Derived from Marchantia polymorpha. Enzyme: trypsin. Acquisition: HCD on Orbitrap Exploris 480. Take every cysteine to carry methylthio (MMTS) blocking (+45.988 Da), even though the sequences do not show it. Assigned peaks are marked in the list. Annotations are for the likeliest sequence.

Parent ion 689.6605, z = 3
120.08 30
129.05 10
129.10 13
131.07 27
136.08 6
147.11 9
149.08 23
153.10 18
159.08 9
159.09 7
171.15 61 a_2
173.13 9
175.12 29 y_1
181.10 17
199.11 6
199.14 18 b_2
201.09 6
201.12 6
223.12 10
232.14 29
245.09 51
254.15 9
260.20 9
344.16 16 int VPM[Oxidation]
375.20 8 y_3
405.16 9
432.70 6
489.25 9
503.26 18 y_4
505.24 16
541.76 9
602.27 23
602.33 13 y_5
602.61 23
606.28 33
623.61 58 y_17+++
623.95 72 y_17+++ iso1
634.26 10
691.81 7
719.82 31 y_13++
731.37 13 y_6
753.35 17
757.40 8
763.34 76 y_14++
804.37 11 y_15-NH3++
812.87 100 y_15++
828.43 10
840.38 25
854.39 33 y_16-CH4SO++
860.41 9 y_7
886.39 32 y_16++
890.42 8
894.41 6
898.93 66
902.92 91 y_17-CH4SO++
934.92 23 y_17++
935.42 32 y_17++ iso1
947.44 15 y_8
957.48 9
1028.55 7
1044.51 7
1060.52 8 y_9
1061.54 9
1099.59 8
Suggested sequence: VVPM[Oxidation]VSGPSDLSEEVQAER with a sodium ion in place of a proton (+21.982 Da); the site is not settled [probable]
Protein match: non-specific serine/threonine protein kinase (AXG93_2587s1380, A0A176WSA1); Residues: 212-230; Protein's organism: Marchantia polymorpha; Precursor neutral mass: 2065.960 Da